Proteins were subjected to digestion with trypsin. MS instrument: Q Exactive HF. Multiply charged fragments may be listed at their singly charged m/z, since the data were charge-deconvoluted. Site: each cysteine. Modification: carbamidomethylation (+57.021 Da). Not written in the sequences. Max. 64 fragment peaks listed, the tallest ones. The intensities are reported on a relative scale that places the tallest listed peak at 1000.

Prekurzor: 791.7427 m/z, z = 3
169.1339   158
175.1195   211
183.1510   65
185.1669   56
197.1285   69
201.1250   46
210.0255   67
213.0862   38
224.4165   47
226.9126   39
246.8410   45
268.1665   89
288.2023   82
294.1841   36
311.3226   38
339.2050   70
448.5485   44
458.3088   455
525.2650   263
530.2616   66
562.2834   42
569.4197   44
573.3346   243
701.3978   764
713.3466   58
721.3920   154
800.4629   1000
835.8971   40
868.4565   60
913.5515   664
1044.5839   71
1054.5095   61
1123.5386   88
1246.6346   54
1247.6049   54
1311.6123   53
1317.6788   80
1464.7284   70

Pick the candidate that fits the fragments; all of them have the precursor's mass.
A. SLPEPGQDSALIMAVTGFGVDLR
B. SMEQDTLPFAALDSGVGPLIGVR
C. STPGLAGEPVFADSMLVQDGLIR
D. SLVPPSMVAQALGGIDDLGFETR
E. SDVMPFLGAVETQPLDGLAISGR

It is C, STPGLAGEPVFADSMLVQDGLIR.

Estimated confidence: 99%
Marked peaks: y1+ = 175.1195 | y2+ = 288.2023 | y4+ = 458.3088 | y5+ = 573.3346 | y6+ = 701.3978 | y7+ = 800.4629 | y8+ = 913.5515 | y9+ = 1044.5839 | y11+ = 1246.6346 | y12+ = 1317.6788 | y13+ = 1464.7284 | b8+ = 713.3466 | b14-H2O+ = 1311.6123 | internal PV-CO = 169.1339 | internal PV = 197.1285 | internal PGL = 268.1665 | internal PGLA = 339.2050 | internal PGLAGE = 525.2650 | internal PVFAD = 530.2616